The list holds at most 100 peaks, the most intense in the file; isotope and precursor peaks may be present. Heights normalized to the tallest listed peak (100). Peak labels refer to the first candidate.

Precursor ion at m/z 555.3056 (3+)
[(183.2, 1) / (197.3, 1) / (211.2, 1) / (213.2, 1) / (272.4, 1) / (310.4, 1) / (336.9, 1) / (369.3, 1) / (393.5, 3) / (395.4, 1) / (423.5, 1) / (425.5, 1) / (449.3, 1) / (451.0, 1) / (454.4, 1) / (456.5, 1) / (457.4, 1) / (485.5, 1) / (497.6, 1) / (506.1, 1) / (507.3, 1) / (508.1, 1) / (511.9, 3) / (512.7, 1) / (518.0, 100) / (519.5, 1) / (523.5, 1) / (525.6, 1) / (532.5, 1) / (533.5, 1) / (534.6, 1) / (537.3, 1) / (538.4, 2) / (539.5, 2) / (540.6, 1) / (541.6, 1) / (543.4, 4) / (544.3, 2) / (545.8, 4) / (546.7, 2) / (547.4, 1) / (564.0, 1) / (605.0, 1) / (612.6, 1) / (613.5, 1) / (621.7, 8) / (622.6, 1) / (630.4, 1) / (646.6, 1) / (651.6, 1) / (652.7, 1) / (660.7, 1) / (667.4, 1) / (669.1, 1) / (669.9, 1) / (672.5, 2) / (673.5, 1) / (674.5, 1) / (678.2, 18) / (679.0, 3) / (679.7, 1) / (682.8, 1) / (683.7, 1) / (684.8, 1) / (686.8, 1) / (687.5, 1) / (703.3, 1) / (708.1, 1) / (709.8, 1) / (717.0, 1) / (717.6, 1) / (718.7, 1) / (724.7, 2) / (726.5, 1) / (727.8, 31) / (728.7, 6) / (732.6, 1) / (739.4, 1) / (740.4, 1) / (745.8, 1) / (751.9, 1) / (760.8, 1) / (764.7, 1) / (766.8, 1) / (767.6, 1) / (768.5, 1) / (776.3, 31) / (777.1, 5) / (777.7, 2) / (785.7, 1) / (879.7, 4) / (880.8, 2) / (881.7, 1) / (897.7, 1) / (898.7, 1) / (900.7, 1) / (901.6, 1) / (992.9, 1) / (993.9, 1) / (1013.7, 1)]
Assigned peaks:
y7²⁺: 393.5
y14³⁺: 518.0
y5: 543.4
y5 isotope: 544.3
y11²⁺: 621.7
y12²⁺: 678.2
y13²⁺: 727.8
y14²⁺: 776.3
b8: 879.7
b8 isotope: 880.8
Suggested sequence: IPVIDLLDLESSHGR - firm, 99%
Monoisotopic mass: 1662.8941 Da
Bonds covered: 6 of 14
Order not fixed by the main ion series: D5-D8, L9-E10, S11-R15

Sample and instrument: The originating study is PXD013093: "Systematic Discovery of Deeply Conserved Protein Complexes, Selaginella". Taxonomy: Selaginella moellendorffii. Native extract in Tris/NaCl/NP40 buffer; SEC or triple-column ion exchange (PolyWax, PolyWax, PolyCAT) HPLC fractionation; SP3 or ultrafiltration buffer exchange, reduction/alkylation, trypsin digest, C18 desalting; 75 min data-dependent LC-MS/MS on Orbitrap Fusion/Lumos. Conditions of this sample: run type: fraction series; material: green tissue; extract: native protein extract, size exclusion chromatography; fraction: SEC fraction 26. The protease here was trypsin. The instrument in this experiment was Orbitrap Fusion Lumos. Expect fragment mass errors of up to 0.5 m/z.